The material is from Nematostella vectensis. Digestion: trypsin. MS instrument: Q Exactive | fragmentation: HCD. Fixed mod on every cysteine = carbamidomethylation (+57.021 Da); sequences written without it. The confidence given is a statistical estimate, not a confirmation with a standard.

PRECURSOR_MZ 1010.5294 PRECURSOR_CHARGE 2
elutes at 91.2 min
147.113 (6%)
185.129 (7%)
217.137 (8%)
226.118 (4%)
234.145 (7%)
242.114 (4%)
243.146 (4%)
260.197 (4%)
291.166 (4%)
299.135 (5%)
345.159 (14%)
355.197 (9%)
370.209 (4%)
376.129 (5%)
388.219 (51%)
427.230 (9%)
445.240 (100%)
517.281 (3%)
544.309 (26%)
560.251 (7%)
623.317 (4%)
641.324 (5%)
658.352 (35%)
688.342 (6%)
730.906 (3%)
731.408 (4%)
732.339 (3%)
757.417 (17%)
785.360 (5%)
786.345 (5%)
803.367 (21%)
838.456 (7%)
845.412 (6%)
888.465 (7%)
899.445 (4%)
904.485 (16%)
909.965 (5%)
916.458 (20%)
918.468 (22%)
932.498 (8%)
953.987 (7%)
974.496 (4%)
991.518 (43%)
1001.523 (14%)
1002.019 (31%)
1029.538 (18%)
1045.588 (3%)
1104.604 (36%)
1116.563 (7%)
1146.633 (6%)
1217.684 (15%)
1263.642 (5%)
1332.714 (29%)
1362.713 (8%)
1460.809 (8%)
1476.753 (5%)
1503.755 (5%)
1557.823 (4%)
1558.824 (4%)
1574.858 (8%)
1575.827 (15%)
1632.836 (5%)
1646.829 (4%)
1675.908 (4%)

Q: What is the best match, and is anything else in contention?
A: LACTNKDILSFVNVGPGSK
P(correct): 99%

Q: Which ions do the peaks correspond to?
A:
y(1)	147.113
y(2)	234.145
y(3)	291.166
y(4)	388.219
y(5)	445.240
y(6)	544.309
y(7)	658.352
y(8)	757.417
y(9)	904.485
y(10)	991.518
y(11)	1104.604
y(12)	1217.684
y(13)	1332.714
y(14)	1460.809
y(14)^2	730.906
y(15)	1574.858
y(16)	1675.908
y(16)^2	838.456
y(17)^2	918.468
y(18)^2	953.987
b(2)	185.129
b(3)	345.159
b(5)	560.251
b(6)	688.342
b(7)	803.367
b(8)	916.458
b(9)	1029.538
b(10)	1116.563
b(11)	1263.642
b(12)	1362.713
b(13)	1476.753
b(14)	1575.827
b(15)	1632.836
y(4)-18	370.209
y(5)-18	427.230
y(7)-17	641.324
y(10)-17	974.496
y(17)-17^2	909.965
b(7)-18	785.360
b(7)-17	786.345
b(11)-18^2	623.317
b(14)-18	1557.823
a(8)	888.465
precursor-18^2	1001.523
precursor-17^2	1002.019
PGS internal	242.114
NK internal	243.146
GPGS internal	299.135
CTN internal	376.129
y(14)^2 iso1	731.408
b(14)-18 iso1	1558.824

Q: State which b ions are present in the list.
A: b2, b3, b5, b6, b7, b8, b9, b10, b11, b12, b13, b14 and b15.

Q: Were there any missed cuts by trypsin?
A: 1 skipped, after K6.